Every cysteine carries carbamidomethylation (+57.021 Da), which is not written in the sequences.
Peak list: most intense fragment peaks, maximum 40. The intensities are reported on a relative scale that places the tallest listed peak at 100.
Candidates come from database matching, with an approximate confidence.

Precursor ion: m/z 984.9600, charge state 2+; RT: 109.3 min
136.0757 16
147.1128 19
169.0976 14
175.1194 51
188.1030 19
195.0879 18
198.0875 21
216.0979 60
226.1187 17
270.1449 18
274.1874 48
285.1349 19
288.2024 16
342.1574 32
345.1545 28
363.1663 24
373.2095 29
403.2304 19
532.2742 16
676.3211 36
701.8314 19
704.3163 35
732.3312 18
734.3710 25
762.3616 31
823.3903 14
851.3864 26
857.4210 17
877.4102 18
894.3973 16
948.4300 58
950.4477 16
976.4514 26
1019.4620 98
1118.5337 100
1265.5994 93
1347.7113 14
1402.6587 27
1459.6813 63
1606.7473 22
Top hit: NTFFGHFVAGETEEEVR - 99%
Modified residues: none | Elemental formula: C88H125N23O29 | Calculated mass: 1967.9014 Da | Matched intensity: 83% | Cleavages seen: 13 of 16 | Taxon: Caenorhabditis elegans | Neutral mass: 1967.905 Da
Peaks accounted for: y1 +R 175.12; y2 +V 274.19; y3 +E 403.23; y4 +E 532.27; y6 +TE 762.36; y8 +GE 948.43; y9 +A 1019.46; y10 +V 1118.53; y11 +F 1265.60; y12 +H 1402.66; y12 2+ 701.83; y13 +G 1459.68; y14 +F 1606.75; y15 2+ +F 877.41; b2 +NT 216.10; b3 +F 363.17; b6 +FGH 704.32; b7 +F 851.39; b8 +V 950.45; b2-H2O 198.09; b3-H2O 345.15; a2 188.10; a6 676.32; a7 823.39; prec-NH3 2+ 976.45; internal GH 195.09; internal HF 285.13; internal FGH 342.16

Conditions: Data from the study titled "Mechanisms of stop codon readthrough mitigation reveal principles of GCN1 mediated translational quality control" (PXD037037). The study's record names Caenorhabditis elegans and Homo sapiens. The digest was prepared with trypsin. Mass spectrometer Q Exactive HF, fragmentation HCD.